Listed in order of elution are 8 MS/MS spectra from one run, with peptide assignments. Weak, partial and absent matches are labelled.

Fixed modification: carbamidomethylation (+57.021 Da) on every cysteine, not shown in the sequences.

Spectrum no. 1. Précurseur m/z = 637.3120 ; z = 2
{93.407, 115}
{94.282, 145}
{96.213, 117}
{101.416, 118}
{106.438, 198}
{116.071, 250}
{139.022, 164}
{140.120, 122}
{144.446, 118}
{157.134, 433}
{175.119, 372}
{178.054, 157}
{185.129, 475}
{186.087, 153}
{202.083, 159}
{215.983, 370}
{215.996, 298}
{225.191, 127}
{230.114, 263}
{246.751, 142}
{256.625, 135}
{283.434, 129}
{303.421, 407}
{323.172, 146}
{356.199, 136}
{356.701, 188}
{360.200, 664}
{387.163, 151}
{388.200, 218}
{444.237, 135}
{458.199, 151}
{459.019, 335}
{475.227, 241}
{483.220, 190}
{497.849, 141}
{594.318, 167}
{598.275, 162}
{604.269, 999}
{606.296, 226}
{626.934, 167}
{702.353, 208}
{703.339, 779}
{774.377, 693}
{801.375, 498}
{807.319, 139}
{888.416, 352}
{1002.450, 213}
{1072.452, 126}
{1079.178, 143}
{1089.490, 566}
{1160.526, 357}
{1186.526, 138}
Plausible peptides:
* IASNNAVEN[+0.9840]GQR: 99%
Cleavages seen: 10 of 11; Neutral mass: 1272.609 Da
Peak annotations: 157.134 (a2), 175.119 (y1), 185.129 (b2), 186.087 (int NA), 202.083 (int SN), 360.200 (y3), 387.163 (int ASNN), 458.199 (y4-NH3), 475.227 (y4), 483.220 (b5-NH3), 604.269 (y5), 703.339 (y6), 774.377 (y7), 888.416 (y8), 1002.450 (y9), 1089.490 (y10), 1160.526 (y11)

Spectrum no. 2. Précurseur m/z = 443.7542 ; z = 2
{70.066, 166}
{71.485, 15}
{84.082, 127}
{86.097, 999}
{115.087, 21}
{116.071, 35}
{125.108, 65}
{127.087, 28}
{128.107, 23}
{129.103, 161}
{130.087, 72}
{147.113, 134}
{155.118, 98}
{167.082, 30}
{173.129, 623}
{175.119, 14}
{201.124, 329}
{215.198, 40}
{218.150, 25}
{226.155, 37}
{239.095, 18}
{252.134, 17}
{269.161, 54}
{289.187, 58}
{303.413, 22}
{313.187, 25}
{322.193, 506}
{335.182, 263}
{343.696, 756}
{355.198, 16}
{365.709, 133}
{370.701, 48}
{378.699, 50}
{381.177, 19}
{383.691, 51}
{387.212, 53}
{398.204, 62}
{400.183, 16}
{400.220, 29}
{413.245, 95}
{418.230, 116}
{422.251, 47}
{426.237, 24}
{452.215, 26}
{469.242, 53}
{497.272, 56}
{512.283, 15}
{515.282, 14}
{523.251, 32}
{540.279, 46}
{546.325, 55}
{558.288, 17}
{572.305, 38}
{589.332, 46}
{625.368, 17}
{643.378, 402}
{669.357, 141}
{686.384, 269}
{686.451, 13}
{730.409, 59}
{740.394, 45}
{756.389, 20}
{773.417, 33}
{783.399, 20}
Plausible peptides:
* [+43.0058]-LSPKEAAK: 80%
* something unlisted: 20%
Neutral mass: 885.494 Da
Peak annotations: 70.066 (immonium P), 84.082 (immonium K-NH3), 86.097 (immonium L/I), 129.103 (a1), 130.087 (y1-NH3), 147.113 (y1), 201.124 (y2-NH3), 218.150 (y2), 226.155 (int PK), 289.187 (y3), 313.187 (a3), 322.193 (y6²⁺), 335.182 (b6²⁺), 355.198 (int PKE), 365.709 (y7²⁺), 370.701 (b7²⁺), 400.220 (y4-H2O), 418.230 (y4), 426.237 (int PKEA), 497.272 (int PKEAA), 546.325 (y5), 625.368 (y6-H2O), 643.378 (y6), 669.357 (b6), 730.409 (y7), 740.394 (b7)

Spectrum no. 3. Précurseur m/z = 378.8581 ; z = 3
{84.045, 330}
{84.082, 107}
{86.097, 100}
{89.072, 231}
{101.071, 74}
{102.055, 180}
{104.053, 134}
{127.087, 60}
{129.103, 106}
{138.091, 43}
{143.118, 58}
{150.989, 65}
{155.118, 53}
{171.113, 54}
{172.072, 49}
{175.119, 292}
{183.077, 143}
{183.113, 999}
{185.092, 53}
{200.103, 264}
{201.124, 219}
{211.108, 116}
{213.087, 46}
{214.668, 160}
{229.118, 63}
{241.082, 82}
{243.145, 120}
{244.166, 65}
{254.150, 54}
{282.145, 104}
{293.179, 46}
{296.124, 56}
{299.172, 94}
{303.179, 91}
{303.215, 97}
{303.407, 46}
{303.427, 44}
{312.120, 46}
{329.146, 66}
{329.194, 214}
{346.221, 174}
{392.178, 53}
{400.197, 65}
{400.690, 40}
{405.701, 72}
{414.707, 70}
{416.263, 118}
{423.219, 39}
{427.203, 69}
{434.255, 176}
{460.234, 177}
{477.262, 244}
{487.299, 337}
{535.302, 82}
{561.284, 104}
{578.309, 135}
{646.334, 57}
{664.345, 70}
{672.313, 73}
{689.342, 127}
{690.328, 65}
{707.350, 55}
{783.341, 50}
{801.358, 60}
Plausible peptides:
* EVAQETMK[+43.0058]R: 90%
Cleavages seen: 6 of 8; Neutral mass: 1133.552 Da
Peak annotations: 84.045 (immonium E-H2O), 101.071 (immonium Q), 102.055 (a1), 104.053 (immonium M), 175.119 (y1), 201.124 (a2), 211.108 (b2-H2O), 229.118 (b2), 282.145 (b3-H2O), 299.172 (int VAQ), 329.146 (int AQE), 329.194 (y2-NH3), 346.221 (y2), 460.234 (y3-NH3), 477.262 (y3), 561.284 (y4-NH3), 578.309 (y4), 689.342 (y5-H2O), 690.328 (y5-NH3), 707.350 (y5)

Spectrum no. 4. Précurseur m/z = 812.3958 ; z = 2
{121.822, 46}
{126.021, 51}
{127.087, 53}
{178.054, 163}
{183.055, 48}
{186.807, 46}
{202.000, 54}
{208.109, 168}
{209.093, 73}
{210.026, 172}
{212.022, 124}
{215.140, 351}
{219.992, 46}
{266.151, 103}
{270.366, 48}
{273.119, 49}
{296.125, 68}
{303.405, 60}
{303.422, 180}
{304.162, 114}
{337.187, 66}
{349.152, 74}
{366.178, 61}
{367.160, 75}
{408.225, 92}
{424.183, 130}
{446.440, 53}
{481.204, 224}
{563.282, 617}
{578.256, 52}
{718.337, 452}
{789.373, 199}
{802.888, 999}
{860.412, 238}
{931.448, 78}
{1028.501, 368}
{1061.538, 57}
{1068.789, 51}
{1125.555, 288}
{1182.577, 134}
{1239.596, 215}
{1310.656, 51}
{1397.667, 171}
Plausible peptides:
* QPSAGGPPAAAPSTEER picked at isotope +1: 99%
Cleavages seen: 10 of 16; Neutral mass: 1622.777 Da (M+1 peak)
Peak annotations: 208.109 (b2-H2O), 209.093 (b2-NH3), 266.151 (int PPA), 273.119 (int SAGG), 296.125 (b3-NH3), 304.162 (y2), 337.187 (int PPAA), 366.178 (b4-H2O), 367.160 (b4-NH3), 408.225 (int PPAAA), 424.183 (b5-NH3), 481.204 (b6-NH3), 563.282 (y11²⁺), 578.256 (b7-NH3), 718.337 (y6), 789.373 (y7), 802.888 (precursor-H2O²⁺), 860.412 (y8), 931.448 (y9), 1028.501 (y10), 1125.555 (y11), 1182.577 (y12), 1239.596 (y13), 1397.667 (y15)

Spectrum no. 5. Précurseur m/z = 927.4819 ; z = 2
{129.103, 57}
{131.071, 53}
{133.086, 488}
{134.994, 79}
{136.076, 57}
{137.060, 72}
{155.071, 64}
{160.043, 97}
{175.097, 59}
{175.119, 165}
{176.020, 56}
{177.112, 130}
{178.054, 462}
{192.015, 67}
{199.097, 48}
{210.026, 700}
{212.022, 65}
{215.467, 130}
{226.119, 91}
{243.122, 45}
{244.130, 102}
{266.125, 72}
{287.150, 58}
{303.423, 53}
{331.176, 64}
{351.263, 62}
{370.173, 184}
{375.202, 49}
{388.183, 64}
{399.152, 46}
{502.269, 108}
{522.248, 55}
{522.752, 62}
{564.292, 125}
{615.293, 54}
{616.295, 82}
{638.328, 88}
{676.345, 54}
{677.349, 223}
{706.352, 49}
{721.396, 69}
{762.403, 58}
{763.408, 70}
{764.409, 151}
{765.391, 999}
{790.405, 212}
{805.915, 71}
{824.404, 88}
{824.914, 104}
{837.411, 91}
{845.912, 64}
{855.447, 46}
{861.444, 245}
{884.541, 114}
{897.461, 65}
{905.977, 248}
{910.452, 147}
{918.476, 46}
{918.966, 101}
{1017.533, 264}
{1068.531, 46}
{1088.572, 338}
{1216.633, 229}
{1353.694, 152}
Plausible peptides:
* [+43.0058]-TVSGIHQAGVAPTTSGTAR: 80%
* something unlisted: 20%
Neutral mass: 1852.949 Da
Peak annotations: 175.119 (y1), 226.119 (b2-H2O), 244.130 (b2), 370.173 (b4-H2O), 388.183 (b4), 638.328 (b6), 677.349 (y14²⁺), 762.403 (y16²⁺), 790.405 (y8), 805.915 (y17²⁺), 855.447 (y18²⁺), 861.444 (y9), 918.476 (precursor-H2O²⁺), 918.966 (precursor-NH3²⁺), 1017.533 (y11), 1088.572 (y12), 1216.633 (y13), 1353.694 (y14)

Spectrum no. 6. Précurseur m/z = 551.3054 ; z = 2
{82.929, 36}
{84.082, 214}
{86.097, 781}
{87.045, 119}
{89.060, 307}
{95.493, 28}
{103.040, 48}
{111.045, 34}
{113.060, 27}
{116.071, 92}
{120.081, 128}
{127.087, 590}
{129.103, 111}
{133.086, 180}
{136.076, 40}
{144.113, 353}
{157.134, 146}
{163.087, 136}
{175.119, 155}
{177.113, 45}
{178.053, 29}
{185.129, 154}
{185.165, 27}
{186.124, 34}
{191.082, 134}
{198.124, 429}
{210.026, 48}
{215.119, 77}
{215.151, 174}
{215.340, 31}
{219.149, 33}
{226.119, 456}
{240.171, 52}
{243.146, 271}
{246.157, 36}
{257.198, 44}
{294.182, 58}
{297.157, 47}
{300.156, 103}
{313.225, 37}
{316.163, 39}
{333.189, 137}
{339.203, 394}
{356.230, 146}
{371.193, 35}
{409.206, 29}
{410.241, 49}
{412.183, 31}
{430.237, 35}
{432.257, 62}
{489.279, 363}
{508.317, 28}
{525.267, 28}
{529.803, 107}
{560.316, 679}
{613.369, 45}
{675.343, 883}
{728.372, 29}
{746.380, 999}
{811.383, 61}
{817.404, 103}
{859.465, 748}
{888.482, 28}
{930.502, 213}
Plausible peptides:
* K[+43.0058]ALADAGVSAR: 80%
* [+43.0058]-KALADAGVSAR: 10%
Localization is not certain.
Neutral mass: 1100.596 Da
Peak annotations, taking the likeliest candidate: 86.097 (immonium L/I), 144.113 (a1), 157.134 (int AL-CO), 175.119 (y1), 185.129 (int AL), 215.151 (a2), 226.119 (b2-NH3), 243.146 (b2), 246.157 (y2), 300.156 (int LAD), 316.163 (y3-NH3), 333.189 (y3), 339.203 (b3-NH3), 356.230 (b3), 371.193 (int ALAD), 410.241 (b4-NH3), 430.237 (y9²⁺), 432.257 (y4), 489.279 (y5), 525.267 (b5-NH3), 560.316 (y6), 675.343 (y7), 728.372 (y8-H2O), 746.380 (y8), 859.465 (y9), 930.502 (y10)

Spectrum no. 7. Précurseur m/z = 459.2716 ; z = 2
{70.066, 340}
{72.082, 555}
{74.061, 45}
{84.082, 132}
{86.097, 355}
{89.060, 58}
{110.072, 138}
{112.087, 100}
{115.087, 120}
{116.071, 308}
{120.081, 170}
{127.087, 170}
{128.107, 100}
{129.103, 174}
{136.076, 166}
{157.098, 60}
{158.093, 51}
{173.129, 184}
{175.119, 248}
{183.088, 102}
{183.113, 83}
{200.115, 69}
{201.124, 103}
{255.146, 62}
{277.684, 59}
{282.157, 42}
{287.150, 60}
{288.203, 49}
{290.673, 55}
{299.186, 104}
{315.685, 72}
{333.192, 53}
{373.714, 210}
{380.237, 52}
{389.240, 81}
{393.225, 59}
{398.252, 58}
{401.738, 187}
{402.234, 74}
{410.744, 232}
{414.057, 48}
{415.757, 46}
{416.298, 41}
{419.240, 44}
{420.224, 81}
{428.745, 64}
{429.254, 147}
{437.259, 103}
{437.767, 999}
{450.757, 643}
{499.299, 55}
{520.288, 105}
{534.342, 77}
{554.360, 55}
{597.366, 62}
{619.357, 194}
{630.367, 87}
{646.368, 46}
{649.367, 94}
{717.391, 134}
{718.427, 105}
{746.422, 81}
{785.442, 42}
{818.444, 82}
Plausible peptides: unknown
Neutral mass: 916.529 Da

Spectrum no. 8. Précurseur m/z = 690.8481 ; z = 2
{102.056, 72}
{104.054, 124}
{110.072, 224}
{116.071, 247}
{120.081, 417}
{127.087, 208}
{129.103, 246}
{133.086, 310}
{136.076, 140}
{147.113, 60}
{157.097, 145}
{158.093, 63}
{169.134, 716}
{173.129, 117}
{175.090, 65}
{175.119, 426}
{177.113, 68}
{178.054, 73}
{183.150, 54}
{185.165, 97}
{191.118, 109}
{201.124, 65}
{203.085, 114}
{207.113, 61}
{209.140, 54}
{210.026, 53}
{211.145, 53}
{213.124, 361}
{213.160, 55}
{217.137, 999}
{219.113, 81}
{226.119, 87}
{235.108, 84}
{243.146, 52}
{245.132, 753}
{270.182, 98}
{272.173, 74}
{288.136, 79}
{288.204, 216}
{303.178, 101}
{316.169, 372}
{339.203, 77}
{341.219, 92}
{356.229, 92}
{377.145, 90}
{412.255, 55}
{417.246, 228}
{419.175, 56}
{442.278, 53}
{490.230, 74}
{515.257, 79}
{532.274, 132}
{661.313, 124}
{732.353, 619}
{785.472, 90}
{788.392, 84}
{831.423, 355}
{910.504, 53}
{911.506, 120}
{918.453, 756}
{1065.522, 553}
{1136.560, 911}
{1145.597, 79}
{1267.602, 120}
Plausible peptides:
* IMAFSVAEDELR: 99%
Cleavages seen: 11 of 11; Neutral mass: 1379.682 Da
Peak annotations: 102.056 (immonium E), 104.054 (immonium M), 120.081 (immonium F), 158.093 (y1-NH3), 175.090 (int MA-CO), 175.119 (y1), 191.118 (int AF-CO), 203.085 (int MA), 207.113 (int FS-CO), 217.137 (a2), 219.113 (int AF), 235.108 (int FS), 245.132 (b2), 288.204 (y2), 316.169 (b3), 417.246 (y3), 532.274 (y4), 661.313 (y5), 732.353 (y6), 831.423 (y7), 918.453 (y8), 1065.522 (y9), 1136.560 (y10), 1267.602 (y11)

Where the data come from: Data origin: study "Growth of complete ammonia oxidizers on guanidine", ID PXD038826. The material is from Candidatus Nitrospira inopinata. The enzyme used for digestion was trypsin. How were the spectra acquired? On Q Exactive HF, using HCD.